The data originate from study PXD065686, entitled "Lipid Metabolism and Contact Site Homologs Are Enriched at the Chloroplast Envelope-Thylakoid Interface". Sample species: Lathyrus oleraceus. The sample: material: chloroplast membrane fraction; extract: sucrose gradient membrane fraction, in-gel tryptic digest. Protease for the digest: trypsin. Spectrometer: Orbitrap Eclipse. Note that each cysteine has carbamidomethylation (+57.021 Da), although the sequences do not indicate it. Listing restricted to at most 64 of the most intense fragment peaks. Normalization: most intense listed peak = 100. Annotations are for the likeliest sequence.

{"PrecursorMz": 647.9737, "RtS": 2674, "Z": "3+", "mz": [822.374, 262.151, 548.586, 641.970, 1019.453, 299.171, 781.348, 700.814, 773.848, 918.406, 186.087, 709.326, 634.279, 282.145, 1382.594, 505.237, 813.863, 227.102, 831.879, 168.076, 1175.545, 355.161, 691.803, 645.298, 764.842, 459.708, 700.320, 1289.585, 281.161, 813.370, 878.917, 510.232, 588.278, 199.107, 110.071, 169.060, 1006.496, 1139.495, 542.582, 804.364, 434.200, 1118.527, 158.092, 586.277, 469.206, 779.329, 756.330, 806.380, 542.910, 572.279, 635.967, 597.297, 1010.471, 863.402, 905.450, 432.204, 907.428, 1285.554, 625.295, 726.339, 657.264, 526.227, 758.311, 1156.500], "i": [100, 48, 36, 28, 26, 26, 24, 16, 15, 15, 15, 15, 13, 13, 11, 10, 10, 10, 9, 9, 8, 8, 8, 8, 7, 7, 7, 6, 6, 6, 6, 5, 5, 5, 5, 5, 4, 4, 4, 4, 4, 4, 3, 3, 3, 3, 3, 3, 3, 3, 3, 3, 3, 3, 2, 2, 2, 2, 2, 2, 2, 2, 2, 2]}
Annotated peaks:
| m/z | ion |
|---|---|
| 262.151 | y2 |
| 434.200 | y4 |
| 505.237 | y5 |
| 634.279 | y6 |
| 781.348 | y7 |
| 918.406 | y8 |
| 459.708 | y8(2+) |
| 1019.453 | y9 |
| 510.232 | y9(2+) |
| 1118.527 | y10 |
| 1175.545 | y11 |
| 588.278 | y11(2+) |
| 1289.585 | y12 |
| 645.298 | y12(2+) |
| 709.326 | y13(2+) |
| 773.848 | y14(2+) |
| 822.374 | y15(2+) |
| 548.586 | y15(3+) |
| 878.917 | y16(2+) |
| 586.277 | y16(3+) |
| 907.428 | y17(2+) |
| 186.087 | b2 |
| 299.171 | b3 |
| 700.320 | y13-H2O(2+) |
| 700.814 | y13-NH3(2+) |
| 764.842 | y14-H2O(2+) |
| 813.370 | y15-H2O(2+) |
| 813.863 | y15-NH3(2+) |
| 168.076 | b2-H2O |
| 169.060 | b2-NH3 |
| 281.161 | b3-H2O |
| 282.145 | b3-NH3 |
| 806.380 | b8-H2O |
| 905.450 | b9-H2O |
| 1006.496 | b10-H2O |
| 572.279 | b11-H2O(2+) |
| 831.879 | b16-H2O(2+) |
| 158.092 | a2 |
| 641.970 | prec-H2O(3+) |
| 199.107 | internal PE-CO |
| 227.102 | internal PE |
| 355.161 | internal PEQ |
| 469.206 | internal PEQN |
| 526.227 | internal PEQNG |
| 625.295 | internal PEQNGV |
| 110.071 | imm(H) |
Call: QGLPEQNGVTHFEAGDSR (99%)
Mods: none; Elemental formula: C81H124N26O30; Monoisotopic mass: 1940.8977 Da; Precursor mass error: +0.8 ppm; Intensity explained: 90%; Bond coverage: 15 of 17; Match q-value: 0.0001; Neutral mass: 1940.899 Da